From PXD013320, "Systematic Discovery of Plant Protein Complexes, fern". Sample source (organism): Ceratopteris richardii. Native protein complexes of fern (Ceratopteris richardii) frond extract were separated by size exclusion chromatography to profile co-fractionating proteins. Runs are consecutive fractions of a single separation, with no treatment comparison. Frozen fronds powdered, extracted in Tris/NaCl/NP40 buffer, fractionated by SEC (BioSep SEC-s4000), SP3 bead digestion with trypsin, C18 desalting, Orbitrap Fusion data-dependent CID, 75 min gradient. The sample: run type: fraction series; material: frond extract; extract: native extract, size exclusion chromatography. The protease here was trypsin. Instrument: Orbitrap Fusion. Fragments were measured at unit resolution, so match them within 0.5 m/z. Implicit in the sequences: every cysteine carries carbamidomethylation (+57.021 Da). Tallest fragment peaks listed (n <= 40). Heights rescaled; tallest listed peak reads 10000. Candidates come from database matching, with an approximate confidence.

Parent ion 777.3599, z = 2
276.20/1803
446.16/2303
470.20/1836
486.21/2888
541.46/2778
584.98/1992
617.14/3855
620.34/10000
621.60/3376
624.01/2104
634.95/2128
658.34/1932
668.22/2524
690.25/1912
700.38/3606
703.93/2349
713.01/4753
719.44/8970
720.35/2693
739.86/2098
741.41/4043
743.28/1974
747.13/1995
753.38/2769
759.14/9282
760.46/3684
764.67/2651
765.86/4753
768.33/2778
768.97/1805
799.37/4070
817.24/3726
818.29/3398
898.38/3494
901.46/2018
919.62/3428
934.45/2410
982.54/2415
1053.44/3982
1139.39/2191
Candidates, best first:
#1 EAGETM[Oxidation]TVVSEQTR (fairly confident, 90%)
Mods: oxidation on M6; Mass error: +0.9 ppm; Species: Ceratopteris richardii; Residues whose order the peaks leave open: A2-M6, T7-V8, S10-Q12, T13-R14
Assignments:
276.20/1803 "y2"
446.16/2303 "?"
470.20/1836 "b5-18"
486.21/2888 "?"
541.46/2778 "?"
584.98/1992 "?"
617.14/3855 "?"
620.34/10000 "y5"
621.60/3376 "?"
624.01/2104 "?"
634.95/2128 "?"
658.34/1932 "?"
668.22/2524 "?"
690.25/1912 "?"
700.38/3606 "?"
703.93/2349 "y13-18^2"
713.01/4753 "y13^2"
719.44/8970 "y6"
720.35/2693 "y6 13C"
739.86/2098 "?"
741.41/4043 "?"
743.28/1974 "?"
747.13/1995 "?"
753.38/2769 "?"
759.14/9282 "?"
760.46/3684 "?"
764.67/2651 "?"
765.86/4753 "?"
768.33/2778 "precursor-18^2"
768.97/1805 "?"
799.37/4070 "?"
817.24/3726 "?"
818.29/3398 "?"
898.38/3494 "?"
901.46/2018 "y8-18"
919.62/3428 "y8"
934.45/2410 "b9"
982.54/2415 "?"
1053.44/3982 "?"
1139.39/2191 "?"